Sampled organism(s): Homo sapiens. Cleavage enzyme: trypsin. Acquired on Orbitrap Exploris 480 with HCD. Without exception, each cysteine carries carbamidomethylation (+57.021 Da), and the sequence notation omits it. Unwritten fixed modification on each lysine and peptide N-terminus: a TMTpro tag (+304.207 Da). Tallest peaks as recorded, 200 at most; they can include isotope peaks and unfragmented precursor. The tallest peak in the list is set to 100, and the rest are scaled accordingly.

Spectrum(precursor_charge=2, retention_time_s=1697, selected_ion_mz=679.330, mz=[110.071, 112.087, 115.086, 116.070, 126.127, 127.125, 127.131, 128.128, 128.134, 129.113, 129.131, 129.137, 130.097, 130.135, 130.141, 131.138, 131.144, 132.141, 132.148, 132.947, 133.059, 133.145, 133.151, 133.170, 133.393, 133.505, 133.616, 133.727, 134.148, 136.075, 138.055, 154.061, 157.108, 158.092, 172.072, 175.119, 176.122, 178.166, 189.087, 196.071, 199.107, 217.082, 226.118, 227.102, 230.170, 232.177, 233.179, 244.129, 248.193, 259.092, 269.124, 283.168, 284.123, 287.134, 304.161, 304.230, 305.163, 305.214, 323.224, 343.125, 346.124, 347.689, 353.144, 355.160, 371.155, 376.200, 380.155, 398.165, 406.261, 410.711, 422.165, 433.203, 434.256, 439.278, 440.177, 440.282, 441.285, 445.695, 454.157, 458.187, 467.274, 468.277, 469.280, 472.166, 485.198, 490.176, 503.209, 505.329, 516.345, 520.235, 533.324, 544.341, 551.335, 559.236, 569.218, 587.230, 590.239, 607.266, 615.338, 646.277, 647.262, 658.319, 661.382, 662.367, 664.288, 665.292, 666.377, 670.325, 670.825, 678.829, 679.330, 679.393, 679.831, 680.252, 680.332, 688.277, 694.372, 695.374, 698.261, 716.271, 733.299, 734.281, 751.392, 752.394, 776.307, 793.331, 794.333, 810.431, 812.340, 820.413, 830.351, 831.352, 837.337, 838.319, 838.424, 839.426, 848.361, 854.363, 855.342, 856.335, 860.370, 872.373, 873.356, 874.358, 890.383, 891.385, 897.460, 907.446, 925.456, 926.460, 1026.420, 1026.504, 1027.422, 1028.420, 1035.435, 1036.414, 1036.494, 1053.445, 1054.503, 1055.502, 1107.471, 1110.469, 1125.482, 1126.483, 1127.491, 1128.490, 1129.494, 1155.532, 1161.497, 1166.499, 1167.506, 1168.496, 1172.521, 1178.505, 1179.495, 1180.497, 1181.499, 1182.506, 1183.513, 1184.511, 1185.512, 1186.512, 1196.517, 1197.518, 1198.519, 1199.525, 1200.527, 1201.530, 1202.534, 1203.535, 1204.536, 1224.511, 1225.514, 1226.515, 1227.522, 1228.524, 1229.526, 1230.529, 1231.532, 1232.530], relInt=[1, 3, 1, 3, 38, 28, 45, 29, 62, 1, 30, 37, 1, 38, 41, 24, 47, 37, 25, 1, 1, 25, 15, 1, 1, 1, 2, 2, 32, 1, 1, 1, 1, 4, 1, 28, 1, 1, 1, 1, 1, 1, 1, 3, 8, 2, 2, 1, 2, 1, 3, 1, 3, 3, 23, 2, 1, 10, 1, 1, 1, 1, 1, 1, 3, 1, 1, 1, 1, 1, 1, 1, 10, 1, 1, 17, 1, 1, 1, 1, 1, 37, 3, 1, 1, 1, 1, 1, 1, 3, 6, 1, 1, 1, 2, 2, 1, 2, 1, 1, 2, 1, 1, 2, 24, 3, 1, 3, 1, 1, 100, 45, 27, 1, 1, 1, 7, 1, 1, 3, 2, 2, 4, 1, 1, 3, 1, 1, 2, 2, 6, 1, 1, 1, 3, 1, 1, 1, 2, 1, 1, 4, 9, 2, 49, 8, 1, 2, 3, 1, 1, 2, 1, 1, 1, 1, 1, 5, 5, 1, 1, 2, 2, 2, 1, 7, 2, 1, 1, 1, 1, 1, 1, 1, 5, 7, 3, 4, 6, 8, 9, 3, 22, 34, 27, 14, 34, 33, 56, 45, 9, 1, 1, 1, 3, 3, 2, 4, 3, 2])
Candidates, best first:
  YPEGSSEER, probability 0.99
Mods: only the fixed ones | Theoretical neutral mass: 1356.6482 Da | Cleavages seen: 8 of 8 | Residues the ladder does not order: none
Peak annotations: 175.119 = y1, 304.161 = y2, 433.203 = y3, 520.235 = y4, 607.266 = y5, 664.288 = y6, 793.331 = y7, 890.383 = y8, 445.695 = y8(2+), 468.277 = b1, 694.372 = b3, 751.392 = b4, 838.424 = b5, 925.456 = b6, 1054.503 = b7, 157.108 = y1-H2O, 158.092 = y1-NH3, 287.134 = y2-NH3, 503.209 = y4-NH3, 590.239 = y5-NH3, 646.277 = y6-H2O, 647.262 = y6-NH3, 776.307 = y7-NH3, 872.373 = y8-H2O, 873.356 = y8-NH3, 820.413 = b5-H2O, 907.446 = b6-H2O, 1036.494 = b7-H2O, 440.282 = a1, 666.377 = a3, 810.431 = a5, 897.460 = a6, 1026.504 = a7, 670.325 = prec-H2O(2+), 679.330 = prec(2+), 189.087 = int(SE-CO), 199.107 = int(PE-CO), 217.082 = int(SE), 227.102 = int(PE), 259.092 = int(EE), 284.123 = int(PEG), 346.124 = int(SEE), 371.155 = int(PEGS), 458.187 = int(PEGSS), 587.230 = int(PEGSSE), 112.087 = immonium R-NH3, 129.113 = immonium R, 136.075 = immonium Y, 305.214 = cleaved tag, 126.127 = tag reporter, 127.125 = tag reporter, 127.131 = tag reporter, 128.128 = tag reporter, 128.134 = tag reporter, 129.131 = tag reporter, 129.137 = tag reporter, 130.135 = tag reporter, 130.141 = tag reporter, 131.138 = tag reporter, 131.144 = tag reporter, 132.141 = tag reporter, 132.148 = tag reporter, 133.145 = tag reporter, 133.151 = tag reporter, 134.148 = tag reporter, 176.122 = y1 M+1, 305.163 = y2 M+1, 441.285 = a1 M+1, 469.280 = b1 M+1, 665.292 = y6 M+1, 670.825 = prec-H2O(2+) M+1, 679.831 = prec(2+) M+1, 680.332 = prec(2+) M+2, 695.374 = b3 M+1, 752.394 = b4 M+1, 794.333 = y7 M+1, 839.426 = b5 M+1, 874.358 = y8-NH3 M+1, 891.385 = y8 M+1, 926.460 = b6 M+1, 1055.502 = b7 M+1